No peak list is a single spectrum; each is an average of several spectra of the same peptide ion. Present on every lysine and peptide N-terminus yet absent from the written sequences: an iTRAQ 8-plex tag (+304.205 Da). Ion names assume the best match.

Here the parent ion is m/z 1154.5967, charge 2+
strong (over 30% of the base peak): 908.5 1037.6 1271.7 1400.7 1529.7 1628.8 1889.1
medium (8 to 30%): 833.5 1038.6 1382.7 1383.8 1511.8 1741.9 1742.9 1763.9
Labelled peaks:
y7 833.5
y11 1271.7
y12 1400.7
y13 1529.7
y14 1628.8
y15 1741.9
y16 1889.1
b5 908.5
b6 1037.6
y12-H2O 1382.7
y13-H2O 1511.8
b6 13C 1038.6
y12-H2O 13C 1383.8
y15 13C 1742.9
Sequence: DFLVEEPEIVTADEIER
Certainty: 90%
Modifications: only the fixed ones

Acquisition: Material from Arabidopsis thaliana was analysed. Acquired with CID fragmentation. Fragment masses are of low resolution, good to about 0.5 m/z.